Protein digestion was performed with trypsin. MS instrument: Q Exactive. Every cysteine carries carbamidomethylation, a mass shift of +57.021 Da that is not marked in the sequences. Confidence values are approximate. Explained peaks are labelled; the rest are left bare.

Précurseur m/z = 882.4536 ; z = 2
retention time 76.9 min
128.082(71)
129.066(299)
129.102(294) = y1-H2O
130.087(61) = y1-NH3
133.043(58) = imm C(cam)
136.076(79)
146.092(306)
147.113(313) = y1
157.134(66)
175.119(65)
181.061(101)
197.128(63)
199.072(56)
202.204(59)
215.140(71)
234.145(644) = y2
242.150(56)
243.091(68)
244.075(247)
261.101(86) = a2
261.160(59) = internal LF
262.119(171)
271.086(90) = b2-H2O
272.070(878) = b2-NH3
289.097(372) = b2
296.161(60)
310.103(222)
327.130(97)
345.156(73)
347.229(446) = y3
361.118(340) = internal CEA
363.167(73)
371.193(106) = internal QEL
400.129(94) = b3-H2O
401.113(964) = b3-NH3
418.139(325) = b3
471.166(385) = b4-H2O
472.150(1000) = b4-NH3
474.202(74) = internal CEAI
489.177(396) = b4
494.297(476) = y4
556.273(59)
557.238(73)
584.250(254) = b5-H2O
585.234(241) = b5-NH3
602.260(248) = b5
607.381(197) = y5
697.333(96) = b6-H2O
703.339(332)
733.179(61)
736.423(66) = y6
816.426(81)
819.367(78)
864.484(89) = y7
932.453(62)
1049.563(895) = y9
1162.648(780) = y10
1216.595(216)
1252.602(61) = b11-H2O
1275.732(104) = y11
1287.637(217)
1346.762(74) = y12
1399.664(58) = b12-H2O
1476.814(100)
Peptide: QCEAILGQQELFLSK (99%)
Modifications: only the fixed ones
Chemical formula: C77H126N20O25S
Calculated monoisotopic mass: 1762.8924 Da
Precursor mass error: +0.2 ppm
Intensity explained: 75%
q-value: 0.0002
Measured neutral mass: 1762.893 Da